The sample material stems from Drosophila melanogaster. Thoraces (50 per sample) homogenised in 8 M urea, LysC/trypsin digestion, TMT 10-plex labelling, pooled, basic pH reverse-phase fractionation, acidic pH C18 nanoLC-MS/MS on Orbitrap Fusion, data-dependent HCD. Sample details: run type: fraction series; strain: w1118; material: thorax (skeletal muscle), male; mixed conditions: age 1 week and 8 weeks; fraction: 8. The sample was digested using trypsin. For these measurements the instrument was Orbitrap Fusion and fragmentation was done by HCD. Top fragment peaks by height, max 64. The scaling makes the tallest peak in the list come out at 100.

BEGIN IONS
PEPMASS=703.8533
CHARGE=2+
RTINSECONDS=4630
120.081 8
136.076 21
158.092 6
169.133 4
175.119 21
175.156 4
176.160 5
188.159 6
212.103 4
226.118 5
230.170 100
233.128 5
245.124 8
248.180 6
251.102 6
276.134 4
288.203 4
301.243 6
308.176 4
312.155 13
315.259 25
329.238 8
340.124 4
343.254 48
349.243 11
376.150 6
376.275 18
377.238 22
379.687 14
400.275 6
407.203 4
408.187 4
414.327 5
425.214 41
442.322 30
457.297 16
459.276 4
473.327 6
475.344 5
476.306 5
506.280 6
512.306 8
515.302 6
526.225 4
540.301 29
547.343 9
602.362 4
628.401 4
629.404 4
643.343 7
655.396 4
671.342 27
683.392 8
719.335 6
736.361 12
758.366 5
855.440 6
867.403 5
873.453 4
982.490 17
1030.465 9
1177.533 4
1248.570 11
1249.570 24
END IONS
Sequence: (tmt)-FYMPVDYSR (0.99)
Mods: a TMT 6/10/11-plex tag on the N-terminus
Monoisotopic mass: 1405.6903 Da
Matched intensity: 51%
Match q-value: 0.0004
Protein: Larval serum protein 1 alpha chain (Lsp1alpha, P11995)
Residues: 295-303
Protein's organism: Drosophila melanogaster
Residues whose order the peaks leave open: P4-D6, Y7-S8
Interpreted peaks: y1 at 175.12 | y3 at 425.21 | y6 at 736.36 | y7 at 867.40 | y8 at 1030.47 | b1 at 377.24 | b2 at 540.30 | b3 at 671.34 | b6 at 982.49 | y1-NH3 at 158.09 | y2-NH3 at 245.12 | y3-H2O at 407.20 | y3-NH3 at 408.19 | y6-NH3 at 719.34 | a1 at 349.24 | a2 at 512.31 | a3 at 643.34 | int(PVD) at 312.16 | Imm-F at 120.08 | Imm-Y at 136.08 | cleaved tag at 230.17